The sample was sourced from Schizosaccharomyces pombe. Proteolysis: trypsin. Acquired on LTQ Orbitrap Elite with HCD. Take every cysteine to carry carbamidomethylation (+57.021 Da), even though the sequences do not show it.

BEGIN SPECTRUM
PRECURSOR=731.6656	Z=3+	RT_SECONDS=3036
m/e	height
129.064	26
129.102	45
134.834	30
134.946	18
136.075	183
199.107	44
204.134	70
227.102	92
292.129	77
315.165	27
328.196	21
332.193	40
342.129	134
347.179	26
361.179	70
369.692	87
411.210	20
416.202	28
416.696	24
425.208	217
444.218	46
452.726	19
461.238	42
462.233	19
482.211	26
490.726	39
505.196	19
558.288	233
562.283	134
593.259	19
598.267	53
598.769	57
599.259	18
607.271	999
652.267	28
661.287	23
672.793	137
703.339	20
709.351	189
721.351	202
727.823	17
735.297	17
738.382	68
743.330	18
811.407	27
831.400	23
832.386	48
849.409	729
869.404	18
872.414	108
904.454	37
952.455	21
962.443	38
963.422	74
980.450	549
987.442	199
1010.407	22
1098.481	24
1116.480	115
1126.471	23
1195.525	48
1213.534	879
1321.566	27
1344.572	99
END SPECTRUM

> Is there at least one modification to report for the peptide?
None.

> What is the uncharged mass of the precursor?
(m/z − 1.00728) × 3 = 2191.975 Da.

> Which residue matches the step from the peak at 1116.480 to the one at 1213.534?
The gap equals 97.054 and corresponds to proline (P), which has a residue mass of 97.053.

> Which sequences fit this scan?
KQATEYQMPEDYFTEQGK [99%]

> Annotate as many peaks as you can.
607.27: y10(2+)
1213.53: y10
849.41: b7
980.45: b8
558.29: b5
425.21: b7(2+)
721.35: b6
987.44: y8
709.35: y6
136.08: imm. Y
672.79: y11(2+)
342.13: int. PED
562.28: y5
1116.48: y9
872.41: y7
1344.57: y11
227.10: int. PE
292.13: int. YQ
963.42: b8-NH3
204.13: y2
361.18: b6(2+)
598.77: y10-H2O(2+)+i
598.27: y10-H2O(2+)
832.39: b7-NH3
1195.53: y10-H2O
129.10: y1-H2O
199.11: int. PE-CO
461.24: y4
332.19: y3
490.73: b8(2+)
962.44: b8-H2O
416.20: b7-H2O(2+)
1321.57: b11
315.17: y3-NH3
482.21: b8-NH3(2+)
416.70: b7-NH3(2+)
1098.48: y9-H2O
661.29: b11(2+)
831.40: b7-H2O
328.20: b3
952.46: a8
703.34: b6-H2O
505.20: int. PEDY